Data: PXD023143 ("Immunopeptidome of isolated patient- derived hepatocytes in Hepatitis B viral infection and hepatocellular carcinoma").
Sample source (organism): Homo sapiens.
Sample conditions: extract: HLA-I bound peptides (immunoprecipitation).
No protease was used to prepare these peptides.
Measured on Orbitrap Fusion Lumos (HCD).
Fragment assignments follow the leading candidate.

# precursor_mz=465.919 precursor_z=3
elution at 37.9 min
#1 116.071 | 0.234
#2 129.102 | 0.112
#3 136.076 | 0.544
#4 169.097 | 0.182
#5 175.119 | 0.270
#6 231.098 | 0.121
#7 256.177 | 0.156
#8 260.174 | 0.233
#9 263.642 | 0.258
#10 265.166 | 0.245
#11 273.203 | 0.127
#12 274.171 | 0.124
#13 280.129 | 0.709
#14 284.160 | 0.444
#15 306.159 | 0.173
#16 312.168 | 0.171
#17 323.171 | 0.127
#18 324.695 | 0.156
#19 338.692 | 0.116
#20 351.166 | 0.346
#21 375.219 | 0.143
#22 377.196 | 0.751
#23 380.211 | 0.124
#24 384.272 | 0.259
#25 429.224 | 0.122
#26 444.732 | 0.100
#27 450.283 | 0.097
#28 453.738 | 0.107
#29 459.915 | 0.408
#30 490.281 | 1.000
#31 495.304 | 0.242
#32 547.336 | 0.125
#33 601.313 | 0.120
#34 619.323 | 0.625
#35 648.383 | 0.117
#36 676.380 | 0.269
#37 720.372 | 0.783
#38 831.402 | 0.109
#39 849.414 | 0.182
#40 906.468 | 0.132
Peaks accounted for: 175.119 y1 | 306.159 y2 | 377.196 y3 | 490.281 y4 | 619.323 y5 | 720.372 y6 | 849.414 y7 | 256.177 b2 | 384.272 b3 | 547.336 b4 | 274.171 b4++ | 676.380 b5 | 338.692 b5++ | 906.468 b7 | 453.738 b7++ | 601.313 y5-H2O | 831.402 y7-H2O | 265.166 b4-H2O++ | 380.211 b6-H2O++ | 444.732 b7-H2O++ | 648.383 a5 | 459.915 p-H2O+++ | 231.098 internal ET | 136.076 Imm-Y
Proposed sequence: RVKYETELAMR (secure, 99%)
Mods: none
Theoretical neutral mass: 1394.7340 Da
Intensity explained: 65%
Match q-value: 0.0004
Taxon: Homo sapiens
Observed mass: 1394.735 Da